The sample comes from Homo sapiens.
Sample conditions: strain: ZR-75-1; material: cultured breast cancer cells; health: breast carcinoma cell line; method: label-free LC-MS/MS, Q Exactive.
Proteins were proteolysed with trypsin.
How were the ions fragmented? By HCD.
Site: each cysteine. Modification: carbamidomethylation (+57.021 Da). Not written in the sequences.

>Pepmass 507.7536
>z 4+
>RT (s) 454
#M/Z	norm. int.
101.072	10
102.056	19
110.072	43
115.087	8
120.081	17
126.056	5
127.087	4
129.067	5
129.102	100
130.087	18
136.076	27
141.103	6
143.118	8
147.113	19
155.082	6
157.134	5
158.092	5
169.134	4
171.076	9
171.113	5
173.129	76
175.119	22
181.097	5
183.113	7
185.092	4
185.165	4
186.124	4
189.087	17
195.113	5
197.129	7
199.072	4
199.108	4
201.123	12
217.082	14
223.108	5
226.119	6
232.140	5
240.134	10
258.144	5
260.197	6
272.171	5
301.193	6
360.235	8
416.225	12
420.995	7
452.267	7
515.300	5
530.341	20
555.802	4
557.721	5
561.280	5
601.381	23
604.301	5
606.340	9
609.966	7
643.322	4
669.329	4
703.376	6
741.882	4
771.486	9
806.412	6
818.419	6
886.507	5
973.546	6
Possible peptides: {"SLSEEKEDHSDGLAGLKGR": "confident"}
Precursor error: -3.3 ppm
Matched intensity: 40%
Neutral mass: 2026.985 Da
Stretches of unproven order: S1-L2, S3-E4, K6-D8, G12-L13, G15-L16
Matched peaks: 102.06 is Imm-E, 110.07 is Imm-H, 158.09 is y1-NH3, 173.13 is a2, 175.12 is y1, 183.11 is b2-H2O, 201.12 is b2, 232.14 is y2, 301.19 is y6 2+, 360.24 is y3, 530.34 is y5, 555.80 is y11 2+, 601.38 is y6, 609.97 is y17 3+, 669.33 is y13-NH3 2+, 741.88 is y14 2+, 771.49 is y8, 806.41 is y15 2+, 886.51 is y9, 973.55 is y10